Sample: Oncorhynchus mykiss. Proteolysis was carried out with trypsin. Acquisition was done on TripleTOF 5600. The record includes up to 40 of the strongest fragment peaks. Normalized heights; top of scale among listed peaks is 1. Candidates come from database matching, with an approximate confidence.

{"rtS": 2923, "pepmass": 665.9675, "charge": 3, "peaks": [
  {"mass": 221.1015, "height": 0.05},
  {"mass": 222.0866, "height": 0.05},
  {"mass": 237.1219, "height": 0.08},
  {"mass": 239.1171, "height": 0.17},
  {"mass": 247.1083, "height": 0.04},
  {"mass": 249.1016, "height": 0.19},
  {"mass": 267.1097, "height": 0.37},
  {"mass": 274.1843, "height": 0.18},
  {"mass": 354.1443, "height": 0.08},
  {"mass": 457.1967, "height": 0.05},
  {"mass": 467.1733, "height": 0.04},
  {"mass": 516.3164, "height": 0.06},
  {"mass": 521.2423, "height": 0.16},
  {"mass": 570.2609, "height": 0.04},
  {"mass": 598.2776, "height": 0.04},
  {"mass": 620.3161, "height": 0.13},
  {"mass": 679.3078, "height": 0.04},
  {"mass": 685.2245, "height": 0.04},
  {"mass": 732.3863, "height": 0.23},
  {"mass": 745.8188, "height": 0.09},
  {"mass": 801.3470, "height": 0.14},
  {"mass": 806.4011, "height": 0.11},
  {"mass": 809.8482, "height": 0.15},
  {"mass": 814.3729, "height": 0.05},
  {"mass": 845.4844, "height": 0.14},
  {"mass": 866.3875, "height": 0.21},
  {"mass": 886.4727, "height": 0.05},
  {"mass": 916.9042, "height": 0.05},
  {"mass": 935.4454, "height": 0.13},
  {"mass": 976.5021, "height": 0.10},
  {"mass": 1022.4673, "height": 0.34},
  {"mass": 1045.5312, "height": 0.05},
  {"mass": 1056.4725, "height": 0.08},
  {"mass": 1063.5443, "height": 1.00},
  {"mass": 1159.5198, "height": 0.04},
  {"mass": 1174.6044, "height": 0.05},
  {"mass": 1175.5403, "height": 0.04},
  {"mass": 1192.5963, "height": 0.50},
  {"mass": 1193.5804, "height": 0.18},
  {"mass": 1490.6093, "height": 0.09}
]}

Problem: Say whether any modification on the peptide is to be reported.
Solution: Yes, the peptide carries carbamidomethylation on C14.

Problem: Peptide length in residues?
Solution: 16 residues long.

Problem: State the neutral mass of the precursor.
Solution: M = (m/z − 1.00728) × 3 = 1994.881 Da.

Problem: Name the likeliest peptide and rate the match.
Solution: YTIQDESHSEWVSC(cam)VR
Confidence: 99%

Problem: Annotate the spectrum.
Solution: 237.1219 a2 | 247.1083 b2-H2O | 274.1843 y2 | 521.2423 y4 | 620.3161 y5 | 679.3078 y11-H2O^2+ | 745.8188 y12^2+ | 801.3470 y13-NH3^2+ | 806.4011 y6 | 809.8482 y13^2+ | 866.3875 y14^2+ | 916.9042 y15^2+ | 935.4454 y7 | 1022.4673 y8 | 1159.5198 y9 | 1490.6093 y12

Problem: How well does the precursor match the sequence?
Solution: Computed m/z 665.9670, giving +0.7 ppm error.

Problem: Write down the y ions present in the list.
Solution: y2, y4, y5, y6, y7, y8, y9, y12, y13, y14 and y15.

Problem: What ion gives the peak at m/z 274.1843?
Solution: The annotation at m/z 274.1843 is y2, which stands for the last 2 residues (VR), charge 1+.

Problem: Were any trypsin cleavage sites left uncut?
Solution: No missed sites.